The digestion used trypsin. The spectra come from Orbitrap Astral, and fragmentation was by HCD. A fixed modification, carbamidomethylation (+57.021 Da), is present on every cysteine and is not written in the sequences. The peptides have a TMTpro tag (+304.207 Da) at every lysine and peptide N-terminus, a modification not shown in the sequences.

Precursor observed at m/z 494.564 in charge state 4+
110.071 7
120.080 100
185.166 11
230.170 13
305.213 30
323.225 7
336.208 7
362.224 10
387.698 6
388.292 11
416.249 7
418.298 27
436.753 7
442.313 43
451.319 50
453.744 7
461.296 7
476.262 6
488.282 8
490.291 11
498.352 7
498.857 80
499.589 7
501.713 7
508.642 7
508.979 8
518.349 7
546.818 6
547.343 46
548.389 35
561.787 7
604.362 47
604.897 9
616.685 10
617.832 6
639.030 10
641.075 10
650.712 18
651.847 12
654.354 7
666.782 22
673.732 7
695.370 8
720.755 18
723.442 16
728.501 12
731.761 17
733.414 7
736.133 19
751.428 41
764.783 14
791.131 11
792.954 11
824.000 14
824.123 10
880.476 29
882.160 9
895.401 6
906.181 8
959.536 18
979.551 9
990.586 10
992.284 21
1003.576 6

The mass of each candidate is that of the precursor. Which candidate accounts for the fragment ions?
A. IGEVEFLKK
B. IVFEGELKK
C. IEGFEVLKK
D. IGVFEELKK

Choice C (IEGFEVLKK). Matched b and y ions by option: 6 for A, 5 for B, 10 for C and 5 for D.

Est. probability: 99%
Assigned peaks: 120.080 (imm(F)); 305.213 (whole tag); 418.298 (b1); 442.313 (y2^2); 451.319 (y1); 498.857 (y3^2); 547.343 (b2); 548.389 (y4^2); 604.362 (b3); 733.414 (b4-H2O); 751.428 (b4); 880.476 (b5); 979.551 (b6)